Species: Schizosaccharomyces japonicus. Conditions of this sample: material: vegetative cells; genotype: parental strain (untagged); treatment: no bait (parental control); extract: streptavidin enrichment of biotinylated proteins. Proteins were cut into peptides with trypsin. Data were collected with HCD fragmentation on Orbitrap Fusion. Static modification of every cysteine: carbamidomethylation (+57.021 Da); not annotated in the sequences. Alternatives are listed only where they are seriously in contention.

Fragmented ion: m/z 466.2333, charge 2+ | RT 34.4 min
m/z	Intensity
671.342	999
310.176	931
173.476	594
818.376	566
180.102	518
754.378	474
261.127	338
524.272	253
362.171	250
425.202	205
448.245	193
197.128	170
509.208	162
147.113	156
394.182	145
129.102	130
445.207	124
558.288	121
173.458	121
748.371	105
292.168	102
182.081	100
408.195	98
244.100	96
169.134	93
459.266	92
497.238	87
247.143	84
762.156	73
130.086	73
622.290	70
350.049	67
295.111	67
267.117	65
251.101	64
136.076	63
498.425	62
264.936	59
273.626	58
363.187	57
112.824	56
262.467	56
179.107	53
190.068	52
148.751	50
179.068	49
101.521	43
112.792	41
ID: IM[+15.9949]FVDYK, probability 0.99
Chemical formula: C44H66N8O12S
Backbone bonds with an ion: 6 of 6
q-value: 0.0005
Residues whose order the peaks leave open: none
Ions assigned:
- y1-H2O+, 129.102
- y1-NH3+, 130.086
- Y immonium, 136.076
- y1+, 147.113
- b2-CH4SO+, 197.128
- FV internal, 247.143
- b2+, 261.127
- M[+15.9949]F-CO internal, 267.117
- y2-H2O+, 292.168
- M[+15.9949]F internal, 295.111
- y2+, 310.176
- FVD internal, 362.171
- M[+15.9949]FV internal, 394.182
- b3+, 408.195
- y3+, 425.202
- M[+15.9949]FVD internal, 509.208
- y4+, 524.272
- b5+, 622.290
- y5+, 671.342
- y6-CH4SO+, 754.378
- y6+, 818.376